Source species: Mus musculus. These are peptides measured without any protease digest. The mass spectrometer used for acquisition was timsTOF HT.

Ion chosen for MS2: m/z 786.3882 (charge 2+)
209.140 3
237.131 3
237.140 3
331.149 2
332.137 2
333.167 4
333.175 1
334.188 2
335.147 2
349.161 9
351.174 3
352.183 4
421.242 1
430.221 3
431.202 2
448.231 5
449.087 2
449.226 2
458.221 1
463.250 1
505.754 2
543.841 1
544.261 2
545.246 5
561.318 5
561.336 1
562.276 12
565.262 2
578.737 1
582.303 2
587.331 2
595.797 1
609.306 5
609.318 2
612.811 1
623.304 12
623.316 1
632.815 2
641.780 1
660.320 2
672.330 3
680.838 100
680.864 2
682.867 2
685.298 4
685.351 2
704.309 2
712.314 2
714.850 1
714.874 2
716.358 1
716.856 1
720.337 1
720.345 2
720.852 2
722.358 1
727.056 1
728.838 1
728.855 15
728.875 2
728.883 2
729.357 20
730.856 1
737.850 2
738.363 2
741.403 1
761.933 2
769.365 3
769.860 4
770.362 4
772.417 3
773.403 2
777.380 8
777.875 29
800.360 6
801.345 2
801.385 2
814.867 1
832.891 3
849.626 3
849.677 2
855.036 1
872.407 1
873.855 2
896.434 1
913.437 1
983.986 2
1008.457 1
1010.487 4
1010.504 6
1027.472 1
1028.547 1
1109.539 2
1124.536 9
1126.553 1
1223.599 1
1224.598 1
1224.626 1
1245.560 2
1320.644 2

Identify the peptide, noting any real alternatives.
NPHVNPLPTGYEHP
How sure: 0.99

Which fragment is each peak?
b3-H2O+ = 331.15; b3-NH3+ = 332.14; int. PHV = 334.19; b3+ = 349.16; b4-H2O+ = 430.22; b4-NH3+ = 431.20; b4+ = 448.23; y9++ = 505.75; b5-H2O+ = 544.26; y4+ = 545.25; b5+ = 562.28; b11++ = 595.80; b12++ = 660.32; y12-NH3++ = 672.33; y12++ = 680.84; y6-H2O+ = 685.30; b13-NH3++ = 720.34; y13-H2O++ = 720.35; y13-NH3++ = 720.85; b13++ = 728.86; y13++ = 729.36; b7+ = 772.42; prec-H2O++ = 777.38; prec-NH3++ = 777.88; y7+ = 800.36; y8+ = 913.44; y9+ = 1010.49; b10-NH3+ = 1010.50; y10+ = 1124.54; y11+ = 1223.60; y11+ isotope = 1224.60

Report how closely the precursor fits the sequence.
The mass error is +5.7 ppm, as the calculated m/z is 786.3837.

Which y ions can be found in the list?
y4, y7, y8, y9, y10, y11, y12 and y13.

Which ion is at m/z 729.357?
It is y13++ at m/z 729.357: the last 13 residues (PHVNPLPTGYEHP), charge 2+.